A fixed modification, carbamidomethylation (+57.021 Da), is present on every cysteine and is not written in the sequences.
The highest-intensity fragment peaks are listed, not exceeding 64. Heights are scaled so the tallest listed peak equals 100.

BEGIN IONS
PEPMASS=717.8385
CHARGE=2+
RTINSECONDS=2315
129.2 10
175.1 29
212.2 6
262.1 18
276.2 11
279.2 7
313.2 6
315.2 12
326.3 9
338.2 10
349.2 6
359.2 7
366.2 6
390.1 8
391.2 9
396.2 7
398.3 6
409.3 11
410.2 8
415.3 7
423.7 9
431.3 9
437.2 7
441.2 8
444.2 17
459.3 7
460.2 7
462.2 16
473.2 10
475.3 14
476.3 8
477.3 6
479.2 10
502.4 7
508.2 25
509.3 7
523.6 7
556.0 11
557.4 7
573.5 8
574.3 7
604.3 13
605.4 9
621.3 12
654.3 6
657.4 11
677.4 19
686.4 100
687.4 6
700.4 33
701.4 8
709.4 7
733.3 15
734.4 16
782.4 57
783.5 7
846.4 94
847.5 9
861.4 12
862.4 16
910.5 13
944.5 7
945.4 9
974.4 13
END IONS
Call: [-17.0265]-QLTTM[+15.9949]KEEHYR
Conf.: near certain
Alternative assignments: -
Elemental formula: C61H95N17O21S | Theoretical neutral mass: 1433.6609 Da | Error: +1.1 ppm | Explained intensity: 15% | Backbone bonds with an ion: 7 of 10 | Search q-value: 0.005
Ion assignments: y1 = 175.1, b3 = 326.3, y2 = 338.2, b4-H2O = 409.3, y6^2 = 431.3, y3 = 475.3, b5-NH3 = 557.4, b5 = 574.3, y4 = 604.3, y5 = 733.3, y6 = 861.4

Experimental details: The proteins were cleaved with trypsin. Instrument used: Orbitrap Fusion Lumos. Fragment masses are of low resolution, good to about 0.5 m/z.